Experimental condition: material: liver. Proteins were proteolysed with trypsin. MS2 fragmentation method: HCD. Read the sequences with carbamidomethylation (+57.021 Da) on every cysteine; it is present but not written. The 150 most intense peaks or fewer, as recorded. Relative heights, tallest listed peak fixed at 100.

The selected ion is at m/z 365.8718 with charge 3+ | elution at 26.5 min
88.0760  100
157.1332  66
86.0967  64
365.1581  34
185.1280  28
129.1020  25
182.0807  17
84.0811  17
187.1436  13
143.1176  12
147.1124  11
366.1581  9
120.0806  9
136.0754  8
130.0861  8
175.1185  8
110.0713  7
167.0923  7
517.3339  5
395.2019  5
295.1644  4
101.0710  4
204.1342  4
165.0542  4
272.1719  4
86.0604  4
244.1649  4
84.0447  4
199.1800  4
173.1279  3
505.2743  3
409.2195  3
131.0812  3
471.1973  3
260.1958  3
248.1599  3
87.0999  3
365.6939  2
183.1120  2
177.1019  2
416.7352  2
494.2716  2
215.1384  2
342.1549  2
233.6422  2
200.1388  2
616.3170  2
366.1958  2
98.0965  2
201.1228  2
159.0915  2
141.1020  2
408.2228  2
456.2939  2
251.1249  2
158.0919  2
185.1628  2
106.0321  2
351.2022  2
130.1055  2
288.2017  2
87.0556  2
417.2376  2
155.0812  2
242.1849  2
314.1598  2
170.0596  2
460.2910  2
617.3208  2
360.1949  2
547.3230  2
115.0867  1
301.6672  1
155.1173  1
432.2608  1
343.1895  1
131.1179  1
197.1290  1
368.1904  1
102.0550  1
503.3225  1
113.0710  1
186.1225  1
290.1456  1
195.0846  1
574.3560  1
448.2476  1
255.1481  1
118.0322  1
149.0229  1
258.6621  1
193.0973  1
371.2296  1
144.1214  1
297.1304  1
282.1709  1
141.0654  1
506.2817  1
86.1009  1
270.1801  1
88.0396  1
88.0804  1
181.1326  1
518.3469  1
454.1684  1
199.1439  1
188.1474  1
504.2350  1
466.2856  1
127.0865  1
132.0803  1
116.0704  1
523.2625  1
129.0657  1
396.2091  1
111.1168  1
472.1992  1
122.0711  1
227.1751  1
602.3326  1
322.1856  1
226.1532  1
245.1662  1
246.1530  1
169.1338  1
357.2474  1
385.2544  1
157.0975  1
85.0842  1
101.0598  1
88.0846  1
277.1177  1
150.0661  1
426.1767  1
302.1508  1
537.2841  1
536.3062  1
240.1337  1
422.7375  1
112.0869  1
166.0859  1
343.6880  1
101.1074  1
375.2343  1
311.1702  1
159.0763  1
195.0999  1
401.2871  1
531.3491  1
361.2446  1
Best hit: VTHGVPPGFGK [very likely]
Modifications: none; Formula: C51H78N14O13; Monoisotopic mass: 1094.5873 Da; Mass error: +5.7 ppm; Matched intensity: 17%; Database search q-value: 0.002; Neutral mass: 1094.594 Da; Termini: one end was not made by the enzyme
What each peak is: 147.1124 [y1] | 204.1342 [y2] | 351.2022 [y3] | 408.2228 [y4] | 505.2743 [y5] | 602.3326 [y6] | 301.6672 [y6++] | 201.1228 [b2] | 395.2019 [b4] | 494.2716 [b5] | 129.1020 [y1-H2O] | 130.0861 [y1-NH3] | 186.1225 [y2-H2O] | 183.1120 [b2-H2O] | 173.1279 [a2] | 360.1949 [precursor-NH3+++] | 84.0811 [immonium K-NH3] | 101.1074 [immonium K] | 110.0713 [immonium H] | 120.0806 [immonium F] | 85.0842 [immonium K-NH3 isotope] | 130.1055 [y1-H2O isotope] | 396.2091 [b4 isotope] | 506.2817 [y5 isotope]